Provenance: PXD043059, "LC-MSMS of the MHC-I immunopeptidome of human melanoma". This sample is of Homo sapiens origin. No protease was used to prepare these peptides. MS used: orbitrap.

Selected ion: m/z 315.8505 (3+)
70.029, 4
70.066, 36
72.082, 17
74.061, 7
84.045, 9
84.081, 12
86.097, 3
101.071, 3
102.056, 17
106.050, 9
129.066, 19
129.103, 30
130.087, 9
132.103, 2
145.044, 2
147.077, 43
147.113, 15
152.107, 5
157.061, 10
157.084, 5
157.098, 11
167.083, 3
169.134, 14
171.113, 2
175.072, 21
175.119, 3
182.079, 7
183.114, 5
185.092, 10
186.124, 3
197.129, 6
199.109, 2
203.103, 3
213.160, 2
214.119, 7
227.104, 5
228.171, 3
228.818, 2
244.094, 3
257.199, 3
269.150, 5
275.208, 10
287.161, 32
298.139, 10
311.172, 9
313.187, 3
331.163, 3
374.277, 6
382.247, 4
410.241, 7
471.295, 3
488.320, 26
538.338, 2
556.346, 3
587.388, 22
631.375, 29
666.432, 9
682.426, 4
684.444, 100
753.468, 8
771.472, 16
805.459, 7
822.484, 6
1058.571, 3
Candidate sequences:
#1 SSSPVNVKK, probability 99%
PTMs: none | Share of listed intensity explained: 68% | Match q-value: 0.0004 | Precursor neutral mass: 944.530 Da | Residues whose order the peaks leave open: none
Fragment annotation:
70.029, 4 = unknown
70.066, 36 = immonium P
72.082, 17 = immonium V
74.061, 7 = y1²⁺
84.045, 9 = unknown
84.081, 12 = immonium K-NH3
86.097, 3 = unknown
101.071, 3 = unknown
102.056, 17 = unknown
106.050, 9 = unknown
129.066, 19 = unknown
129.103, 30 = y1-H2O
130.087, 9 = y1-NH3
132.103, 2 = unknown
145.044, 2 = unknown
147.077, 43 = a2
147.113, 15 = y1
152.107, 5 = unknown
157.061, 10 = b2-H2O
157.084, 5 = unknown
157.098, 11 = internal SP-CO
167.083, 3 = internal SP-H2O
169.134, 14 = internal PV-CO
171.113, 2 = unknown
175.072, 21 = b2
175.119, 3 = unknown
182.079, 7 = unknown
183.114, 5 = unknown
185.092, 10 = internal SP
186.124, 3 = internal VN-CO
197.129, 6 = internal PV
199.109, 2 = unknown
203.103, 3 = unknown
213.160, 2 = unknown
214.119, 7 = internal VN
227.104, 5 = unknown
228.171, 3 = internal VK
228.818, 2 = y6³⁺
244.094, 3 = b3-H2O
257.199, 3 = y2-H2O
269.150, 5 = unknown
275.208, 10 = y2
287.161, 32 = unknown
298.139, 10 = unknown
311.172, 9 = internal PVN
313.187, 3 = internal VNV
331.163, 3 = unknown
374.277, 6 = y3
382.247, 4 = unknown
410.241, 7 = internal PVNV
471.295, 3 = y4-NH3
488.320, 26 = y4
538.338, 2 = internal PVNVK
556.346, 3 = unknown
587.388, 22 = y5
631.375, 29 = unknown
666.432, 9 = unknown
682.426, 4 = unknown
684.444, 100 = y6
753.468, 8 = y7-H2O
771.472, 16 = y7
805.459, 7 = unknown
822.484, 6 = unknown
1058.571, 3 = unknown